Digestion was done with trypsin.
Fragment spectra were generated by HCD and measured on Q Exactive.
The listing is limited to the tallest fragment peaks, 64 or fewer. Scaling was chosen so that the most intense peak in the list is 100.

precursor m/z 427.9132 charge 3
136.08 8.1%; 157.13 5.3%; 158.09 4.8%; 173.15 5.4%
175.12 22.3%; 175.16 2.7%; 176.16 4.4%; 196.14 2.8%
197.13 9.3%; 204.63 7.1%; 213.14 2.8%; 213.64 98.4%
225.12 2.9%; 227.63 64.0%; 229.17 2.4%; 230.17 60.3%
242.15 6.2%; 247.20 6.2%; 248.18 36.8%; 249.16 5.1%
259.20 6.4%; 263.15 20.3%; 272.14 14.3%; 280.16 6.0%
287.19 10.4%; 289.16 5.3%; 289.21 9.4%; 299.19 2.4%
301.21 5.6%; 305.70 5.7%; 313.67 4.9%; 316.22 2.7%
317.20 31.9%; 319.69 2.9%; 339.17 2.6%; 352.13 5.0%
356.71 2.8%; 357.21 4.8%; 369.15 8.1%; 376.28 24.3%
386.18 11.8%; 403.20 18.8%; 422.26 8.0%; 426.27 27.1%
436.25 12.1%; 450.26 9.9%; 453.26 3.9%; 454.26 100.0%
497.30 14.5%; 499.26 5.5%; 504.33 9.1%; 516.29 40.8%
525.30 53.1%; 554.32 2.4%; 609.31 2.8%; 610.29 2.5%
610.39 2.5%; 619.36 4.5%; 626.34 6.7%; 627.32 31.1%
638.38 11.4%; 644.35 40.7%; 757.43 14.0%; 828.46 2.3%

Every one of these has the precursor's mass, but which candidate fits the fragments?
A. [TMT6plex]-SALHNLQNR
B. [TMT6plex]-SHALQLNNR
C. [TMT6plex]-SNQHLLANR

B
The b and y ion matches total 7 for A, 14 for B and 4 for C.

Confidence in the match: very strong, 99%
Marked peaks: y1-NH3+ 158.09 | y1+ 175.12 | b2++ 227.63 | intact tag 230.17 | internal LQ 242.15 | b3++ 263.15 | y2-NH3+ 272.14 | y2+ 289.16 | a1+ 289.21 | b1+ 317.20 | b4++ 319.69 | y3-NH3+ 386.18 | y3+ 403.20 | a2+ 426.27 | b2-H2O+ 436.25 | b2+ 454.26 | a3+ 497.30 | y4-NH3+ 499.26 | y4+ 516.29 | b3+ 525.30 | a4+ 610.39 | y5-NH3+ 627.32 | b4+ 638.38 | y5+ 644.35 | y6+ 757.43 | y7+ 828.46